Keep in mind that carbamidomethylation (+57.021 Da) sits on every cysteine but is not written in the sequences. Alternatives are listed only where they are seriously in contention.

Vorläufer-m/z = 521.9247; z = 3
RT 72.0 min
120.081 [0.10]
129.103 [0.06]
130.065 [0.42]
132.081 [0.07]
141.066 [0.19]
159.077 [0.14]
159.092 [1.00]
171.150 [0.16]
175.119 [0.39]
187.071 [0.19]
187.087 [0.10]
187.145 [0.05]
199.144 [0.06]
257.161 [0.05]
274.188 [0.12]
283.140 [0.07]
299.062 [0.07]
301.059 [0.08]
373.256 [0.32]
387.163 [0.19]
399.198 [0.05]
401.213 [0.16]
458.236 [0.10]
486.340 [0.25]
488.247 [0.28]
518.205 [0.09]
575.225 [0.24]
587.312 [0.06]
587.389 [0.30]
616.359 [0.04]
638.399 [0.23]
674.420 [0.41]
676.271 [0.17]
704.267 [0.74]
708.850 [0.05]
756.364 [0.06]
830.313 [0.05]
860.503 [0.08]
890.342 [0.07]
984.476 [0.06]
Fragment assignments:
159.08 internal GE-CO
159.09 imm. W
171.15 internal VV-CO
175.12 y1
187.07 internal GE
199.14 internal VV
257.16 y2-NH3
274.19 y2
373.26 y3
387.16 b3
486.34 y4
518.21 b4
575.23 b5
587.39 y5
674.42 y6
676.27 a6
704.27 b6
860.50 y7
890.34 b7
First choice: RDDMGEWSTLVVR
ID confidence: high, 99%
Next best: none
Chemical formula: C66H106N20O22S | Calculated monoisotopic mass: 1562.7511 Da | Precursor mass error: +0.7 ppm | Intensity explained: 68% | Bonds covered: 10 of 12 | Organism: Paracoccus denitrificans | Neutral mass: 1562.752 Da

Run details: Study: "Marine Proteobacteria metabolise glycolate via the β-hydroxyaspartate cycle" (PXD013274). The sample originates from Paracoccus denitrificans PD1222. Recorded for this sample: strain: PD1222; material: cells; time: mid-exponential phase; extract: SDS lysate, tryptic peptides (SP3). Protein cleavage by trypsin. Mass spectrometer: Q Exactive.